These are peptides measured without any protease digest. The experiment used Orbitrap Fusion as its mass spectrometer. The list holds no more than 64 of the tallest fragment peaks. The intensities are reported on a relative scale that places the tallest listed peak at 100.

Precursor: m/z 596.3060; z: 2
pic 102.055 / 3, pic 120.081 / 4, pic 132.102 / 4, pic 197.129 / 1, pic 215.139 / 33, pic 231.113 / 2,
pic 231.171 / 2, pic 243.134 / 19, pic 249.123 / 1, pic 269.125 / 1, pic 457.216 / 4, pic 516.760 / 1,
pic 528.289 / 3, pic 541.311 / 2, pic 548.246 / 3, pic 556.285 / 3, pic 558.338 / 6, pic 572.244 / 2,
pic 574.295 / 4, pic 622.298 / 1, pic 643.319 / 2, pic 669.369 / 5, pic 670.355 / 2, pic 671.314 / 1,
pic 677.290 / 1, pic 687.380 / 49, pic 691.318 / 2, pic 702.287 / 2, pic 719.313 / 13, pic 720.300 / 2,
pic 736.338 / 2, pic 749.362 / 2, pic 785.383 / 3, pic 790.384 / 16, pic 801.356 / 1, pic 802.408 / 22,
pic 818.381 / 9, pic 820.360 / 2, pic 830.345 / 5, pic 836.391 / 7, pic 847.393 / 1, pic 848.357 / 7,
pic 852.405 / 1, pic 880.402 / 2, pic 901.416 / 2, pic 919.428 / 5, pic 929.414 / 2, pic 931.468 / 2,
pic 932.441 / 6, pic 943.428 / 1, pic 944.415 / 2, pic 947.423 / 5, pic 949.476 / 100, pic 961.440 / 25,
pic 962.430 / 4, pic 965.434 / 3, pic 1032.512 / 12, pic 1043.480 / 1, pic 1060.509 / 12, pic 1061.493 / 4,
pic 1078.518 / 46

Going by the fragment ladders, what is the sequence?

The precursor ion (m/z 596.3060, charge 2+) has a neutral mass of 1190.597 Da.

The y ions, taken from the C-terminus, build up from water plus a proton (19.018):
y1 132.102: +113.084 = L/I
y2 231.171: +99.069 = V
y? 558.338: +327.167 = a gap, not read here
y? 687.380: +129.042 = E
y? 802.408: +115.028 = D
y? 949.476: +147.068 = F
y? 1078.518: +129.042 = E
From the final y ion to the full peptide (MH+): 113.09 = L/I

b series, N-terminal end first, starting from the mass of a proton (1.007):
b2 243.134: +242.127 = a mass that would fit E + L/I, or K + N
b? 847.393: +604.259 = a gap, not read here
b? 961.440: +114.047 = N
b? 1060.509: +99.069 = V
Beyond the last b ion, up to the whole peptide (MH+, less water): 113.09 = L/I

From b 847.393, y 558.338 and the neutral mass: 213.12 = a mass that would fit G + R, or N + V

That gives LEFDE[gap 213.12]NVL; these steps do not settle the rest. I and L are not distinguished.

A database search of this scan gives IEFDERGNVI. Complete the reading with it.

The gap of 213.12 is RG, calculated 213.123.
The peptide's calculated mass is 1190.593 Da.

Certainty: 0.99
Ion assignments:
102.06 imm(E)
120.08 imm(F)
132.10 y1
215.14 a2
231.17 y2
243.13 b2
457.22 int ERGN
541.31 y5-17
548.25 int FDER
558.34 y5
669.37 y6-18
670.36 y6-17
687.38 y6
785.38 y7-17
802.41 y7
847.39 b7
931.47 y8-18
932.44 y8-17
943.43 b8-18
944.42 b8-17
949.48 y8
961.44 b8
1032.51 a9
1043.48 b9-17
1060.51 b9
1061.49 y9-17
1078.52 y9